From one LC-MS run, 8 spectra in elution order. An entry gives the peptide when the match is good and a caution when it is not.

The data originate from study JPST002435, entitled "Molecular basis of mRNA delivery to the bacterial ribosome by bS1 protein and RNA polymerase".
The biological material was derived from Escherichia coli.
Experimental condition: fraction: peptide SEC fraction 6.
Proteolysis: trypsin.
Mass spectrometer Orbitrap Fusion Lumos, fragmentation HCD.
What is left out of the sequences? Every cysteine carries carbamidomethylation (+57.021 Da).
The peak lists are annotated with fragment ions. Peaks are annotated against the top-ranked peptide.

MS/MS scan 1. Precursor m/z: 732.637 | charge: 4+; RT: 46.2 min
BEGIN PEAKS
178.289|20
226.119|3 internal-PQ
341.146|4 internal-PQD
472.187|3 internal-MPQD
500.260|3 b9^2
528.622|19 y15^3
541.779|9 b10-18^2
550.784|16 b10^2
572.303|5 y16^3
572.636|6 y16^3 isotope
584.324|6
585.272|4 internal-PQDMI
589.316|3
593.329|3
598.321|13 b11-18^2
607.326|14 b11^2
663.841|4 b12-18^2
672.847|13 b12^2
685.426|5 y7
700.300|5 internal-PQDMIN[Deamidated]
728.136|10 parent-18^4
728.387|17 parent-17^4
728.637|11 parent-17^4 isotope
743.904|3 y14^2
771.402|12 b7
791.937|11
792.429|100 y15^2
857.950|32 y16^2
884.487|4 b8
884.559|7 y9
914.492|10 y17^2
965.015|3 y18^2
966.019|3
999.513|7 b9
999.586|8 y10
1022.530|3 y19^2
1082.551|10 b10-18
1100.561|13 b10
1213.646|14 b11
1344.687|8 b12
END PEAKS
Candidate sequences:
1. ERLSLGDLDTLMPQDMIN[Deamidated]AKPISAAVK: strong, 90%
Cleavages seen: 10 of 26 | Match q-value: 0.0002

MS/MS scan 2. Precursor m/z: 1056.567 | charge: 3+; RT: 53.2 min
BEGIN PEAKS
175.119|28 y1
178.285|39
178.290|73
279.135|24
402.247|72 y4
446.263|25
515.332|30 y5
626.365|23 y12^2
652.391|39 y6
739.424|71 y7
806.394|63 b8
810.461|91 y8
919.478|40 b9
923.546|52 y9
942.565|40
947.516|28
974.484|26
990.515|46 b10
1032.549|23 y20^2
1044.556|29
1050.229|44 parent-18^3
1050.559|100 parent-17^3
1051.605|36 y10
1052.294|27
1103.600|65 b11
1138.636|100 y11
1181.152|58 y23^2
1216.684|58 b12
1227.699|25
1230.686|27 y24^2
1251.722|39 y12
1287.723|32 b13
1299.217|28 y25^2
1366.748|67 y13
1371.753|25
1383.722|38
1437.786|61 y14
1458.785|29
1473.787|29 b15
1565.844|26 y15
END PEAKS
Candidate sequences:
1. GNGVNQHVLAILAADQQADLSQLASHIGGLR picked at isotope +1: very strong, 99%
Cleavages seen: 22 of 30 | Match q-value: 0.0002

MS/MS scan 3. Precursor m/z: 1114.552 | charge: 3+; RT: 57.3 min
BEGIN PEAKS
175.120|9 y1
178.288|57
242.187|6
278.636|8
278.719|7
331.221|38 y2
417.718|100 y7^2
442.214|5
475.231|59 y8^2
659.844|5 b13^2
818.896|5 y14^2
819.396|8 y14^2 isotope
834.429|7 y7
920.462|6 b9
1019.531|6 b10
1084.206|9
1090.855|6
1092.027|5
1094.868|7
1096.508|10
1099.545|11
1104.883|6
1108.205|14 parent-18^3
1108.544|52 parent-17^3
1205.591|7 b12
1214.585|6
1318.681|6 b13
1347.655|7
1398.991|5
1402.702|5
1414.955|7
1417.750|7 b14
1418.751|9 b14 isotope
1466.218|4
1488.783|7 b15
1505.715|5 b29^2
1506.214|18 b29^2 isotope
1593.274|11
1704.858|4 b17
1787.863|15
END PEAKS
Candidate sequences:
1. RGTSVFSGQVGELVASELCTVVDDGTMVDRR picked at isotope +1: strong, 90%
Cleavages seen: 11 of 30 | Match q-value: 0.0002

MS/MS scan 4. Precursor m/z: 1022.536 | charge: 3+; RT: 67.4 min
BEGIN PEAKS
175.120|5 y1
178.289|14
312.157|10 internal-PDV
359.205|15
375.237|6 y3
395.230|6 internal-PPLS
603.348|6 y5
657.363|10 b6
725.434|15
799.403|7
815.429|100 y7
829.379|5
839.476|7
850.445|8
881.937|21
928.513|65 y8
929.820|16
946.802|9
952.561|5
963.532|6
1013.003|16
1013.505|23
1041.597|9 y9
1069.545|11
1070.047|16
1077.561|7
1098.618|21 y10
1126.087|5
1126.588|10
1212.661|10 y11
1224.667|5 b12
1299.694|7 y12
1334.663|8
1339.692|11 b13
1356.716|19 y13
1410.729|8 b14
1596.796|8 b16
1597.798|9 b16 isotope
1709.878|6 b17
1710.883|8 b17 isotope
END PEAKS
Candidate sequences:
1. YVPPLSPIQSAADAGELGSNGILPDVESLR: very strong, 99%
Cleavages seen: 15 of 29 | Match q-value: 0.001

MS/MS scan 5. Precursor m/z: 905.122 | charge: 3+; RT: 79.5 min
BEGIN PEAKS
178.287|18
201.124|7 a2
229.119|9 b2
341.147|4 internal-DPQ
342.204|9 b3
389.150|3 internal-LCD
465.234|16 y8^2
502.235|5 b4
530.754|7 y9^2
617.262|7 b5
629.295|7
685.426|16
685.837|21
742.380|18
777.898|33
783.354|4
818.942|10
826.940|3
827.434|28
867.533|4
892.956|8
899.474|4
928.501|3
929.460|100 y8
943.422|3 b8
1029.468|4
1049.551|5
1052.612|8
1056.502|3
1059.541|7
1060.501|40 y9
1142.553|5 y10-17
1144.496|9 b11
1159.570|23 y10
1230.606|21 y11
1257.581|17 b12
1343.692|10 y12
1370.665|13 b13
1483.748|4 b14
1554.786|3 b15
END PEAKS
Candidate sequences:
1. DLLCDPQTSGGLLLAVMPE[Methyl]AENEVK: very weak, 30%
2. DLLCDPQTSGGLLLAVMPEAE[Methyl]NEVK: very weak, 30%
3. DLLCDPQTSGGLLLAVMPEAENE[Methyl]VK: very weak, 30%
The site of the modification is ambiguous.

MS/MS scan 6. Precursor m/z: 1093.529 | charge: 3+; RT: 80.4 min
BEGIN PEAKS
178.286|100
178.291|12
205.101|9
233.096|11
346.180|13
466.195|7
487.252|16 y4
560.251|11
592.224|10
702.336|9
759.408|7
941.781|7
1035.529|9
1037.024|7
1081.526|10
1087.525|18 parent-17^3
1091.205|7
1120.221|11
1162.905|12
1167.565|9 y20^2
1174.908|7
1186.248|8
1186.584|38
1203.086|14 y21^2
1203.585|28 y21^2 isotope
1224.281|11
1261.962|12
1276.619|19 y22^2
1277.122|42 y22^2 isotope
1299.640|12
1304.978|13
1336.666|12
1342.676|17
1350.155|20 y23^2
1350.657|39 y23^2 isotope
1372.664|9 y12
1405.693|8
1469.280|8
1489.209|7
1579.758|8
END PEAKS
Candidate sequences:
1. LSTNYFFADFWLGETIANGPFVHYPNEK picked at isotope +1: weak, 50%
2. LSTN[Deamidated]YFFADFWLGETIANGPFVHYPNEK: very weak, 5%
Deamidation and a 13C precursor both add about 1 Da.

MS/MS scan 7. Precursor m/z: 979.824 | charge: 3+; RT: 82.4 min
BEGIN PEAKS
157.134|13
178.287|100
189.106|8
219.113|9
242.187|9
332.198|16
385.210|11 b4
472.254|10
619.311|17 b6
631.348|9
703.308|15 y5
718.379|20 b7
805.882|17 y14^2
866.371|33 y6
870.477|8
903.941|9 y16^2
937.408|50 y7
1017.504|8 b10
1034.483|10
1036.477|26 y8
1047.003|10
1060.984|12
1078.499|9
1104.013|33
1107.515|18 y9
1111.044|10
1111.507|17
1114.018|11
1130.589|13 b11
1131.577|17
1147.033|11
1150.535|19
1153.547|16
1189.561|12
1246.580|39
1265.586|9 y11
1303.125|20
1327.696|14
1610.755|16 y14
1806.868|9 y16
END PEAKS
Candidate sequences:
1. DVVAYAVQNGIPVPTFSAAVAYYDSYR picked at isotope +1: strong, 85%
Cleavages seen: 12 of 26

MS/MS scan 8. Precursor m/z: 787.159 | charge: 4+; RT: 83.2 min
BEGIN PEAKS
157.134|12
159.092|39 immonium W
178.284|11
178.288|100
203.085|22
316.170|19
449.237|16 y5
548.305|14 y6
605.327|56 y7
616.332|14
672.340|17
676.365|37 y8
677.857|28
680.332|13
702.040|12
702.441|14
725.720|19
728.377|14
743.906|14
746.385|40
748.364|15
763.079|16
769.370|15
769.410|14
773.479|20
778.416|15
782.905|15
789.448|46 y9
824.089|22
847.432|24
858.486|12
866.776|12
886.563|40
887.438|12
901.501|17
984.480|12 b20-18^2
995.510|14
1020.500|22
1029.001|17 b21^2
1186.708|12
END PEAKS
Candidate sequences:
1. LNTEQATAVGAIHSAADTFSAWLLAGVTGSGK picked at isotope +1: weak, 60%